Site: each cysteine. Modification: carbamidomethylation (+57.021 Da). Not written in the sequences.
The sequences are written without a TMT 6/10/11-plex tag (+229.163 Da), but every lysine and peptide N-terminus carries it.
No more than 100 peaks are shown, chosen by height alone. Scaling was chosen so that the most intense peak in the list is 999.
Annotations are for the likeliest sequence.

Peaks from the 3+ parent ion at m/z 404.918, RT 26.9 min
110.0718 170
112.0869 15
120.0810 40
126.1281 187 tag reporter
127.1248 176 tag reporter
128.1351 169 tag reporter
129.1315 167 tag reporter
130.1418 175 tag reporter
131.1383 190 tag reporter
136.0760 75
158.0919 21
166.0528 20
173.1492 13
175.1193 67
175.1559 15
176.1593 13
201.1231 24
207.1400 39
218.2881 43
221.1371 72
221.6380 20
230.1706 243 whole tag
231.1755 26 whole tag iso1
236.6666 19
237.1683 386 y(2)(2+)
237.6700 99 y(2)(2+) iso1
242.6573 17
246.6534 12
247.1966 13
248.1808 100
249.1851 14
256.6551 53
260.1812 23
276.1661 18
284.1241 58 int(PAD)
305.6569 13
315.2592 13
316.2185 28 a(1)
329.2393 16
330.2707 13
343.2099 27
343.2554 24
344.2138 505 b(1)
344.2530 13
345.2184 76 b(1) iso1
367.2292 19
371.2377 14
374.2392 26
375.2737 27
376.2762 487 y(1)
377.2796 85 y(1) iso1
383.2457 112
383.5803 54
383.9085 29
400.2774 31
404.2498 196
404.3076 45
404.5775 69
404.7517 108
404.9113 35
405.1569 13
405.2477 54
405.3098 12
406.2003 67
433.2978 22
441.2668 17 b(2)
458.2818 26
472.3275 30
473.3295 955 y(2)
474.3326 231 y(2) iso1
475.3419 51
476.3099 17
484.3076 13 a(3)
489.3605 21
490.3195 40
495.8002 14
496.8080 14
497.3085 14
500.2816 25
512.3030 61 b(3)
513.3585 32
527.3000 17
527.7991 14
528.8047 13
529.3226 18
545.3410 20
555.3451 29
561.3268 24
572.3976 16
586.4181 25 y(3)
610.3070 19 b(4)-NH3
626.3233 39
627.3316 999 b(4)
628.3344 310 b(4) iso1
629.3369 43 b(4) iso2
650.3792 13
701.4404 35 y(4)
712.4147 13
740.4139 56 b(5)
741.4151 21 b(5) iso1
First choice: NPADLPK - very high, 99%
Molecular formula: C49[13C]8H95N11[15N]2O15
Calculated monoisotopic mass: 1211.7280 Da
Intensity explained: 70%
Bond coverage: 6 of 6
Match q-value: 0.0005
Organism: Rattus norvegicus
Stretches of unproven order: none

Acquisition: The biological source of the sample is Rattus norvegicus. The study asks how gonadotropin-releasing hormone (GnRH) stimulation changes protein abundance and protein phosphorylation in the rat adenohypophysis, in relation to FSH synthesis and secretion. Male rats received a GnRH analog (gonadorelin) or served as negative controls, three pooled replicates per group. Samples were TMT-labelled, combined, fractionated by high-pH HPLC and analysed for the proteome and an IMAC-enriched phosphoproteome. Recorded for this sample: material: adenohypophysis; multiplexed conditions: negative control and GnRH (gonadorelin) treated. Proteolysis was carried out with trypsin. Instrument used: Q Exactive HF. Fragmentation used: HCD.